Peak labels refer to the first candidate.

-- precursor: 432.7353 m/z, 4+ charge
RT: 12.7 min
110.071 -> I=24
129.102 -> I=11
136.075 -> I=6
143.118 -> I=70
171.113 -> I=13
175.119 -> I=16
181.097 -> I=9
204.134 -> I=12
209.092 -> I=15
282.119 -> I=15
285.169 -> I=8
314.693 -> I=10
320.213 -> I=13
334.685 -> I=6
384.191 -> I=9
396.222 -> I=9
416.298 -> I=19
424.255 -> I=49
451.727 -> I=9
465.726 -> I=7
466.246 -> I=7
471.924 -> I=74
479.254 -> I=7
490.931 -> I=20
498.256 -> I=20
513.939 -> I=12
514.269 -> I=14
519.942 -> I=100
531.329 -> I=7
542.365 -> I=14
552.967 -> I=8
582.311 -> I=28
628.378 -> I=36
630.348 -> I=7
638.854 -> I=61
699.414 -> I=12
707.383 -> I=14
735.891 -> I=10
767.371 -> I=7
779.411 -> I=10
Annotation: 175.119 = y1 +R, 416.298 = y3 +KL, 531.329 = y4 +D, 628.378 = y5 +P, 314.693 = y5 2+, 396.222 = y6 2+ +Y, 582.311 = y9 2+ +TRD, 638.854 = y10 2+ +L, 707.383 = y11 2+ +H, 471.924 = y11 3+, 735.891 = y12 2+ +G, 490.931 = y12 3+, 779.411 = y13 2+ +S, 519.942 = y13 3+, 552.967 = y14 3+ +V, 171.113 = b2 +AV, 143.118 = a2, 282.119 = internal SGH, 110.071 = immonium H, 136.075 = immonium Y
Ranking: {"AVSGHLTRDYPDKLR": "99%"}
Monoisotopic mass: 1726.9115 Da
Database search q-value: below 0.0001
From protein: Transcription antitermination protein NusB (nusB, B2UNF0)
Taxon: Akkermansia muciniphila

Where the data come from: The material is from Akkermansia muciniphila ATCC BAA-835. Recorded for this sample: strain: MucT (ATCC BAA-835); material: cells; medium: basal medium; treatment: vehicle control; time: 21 h. The digest was prepared with trypsin. For these measurements the instrument was Orbitrap Exploris 480 and fragmentation was done by HCD.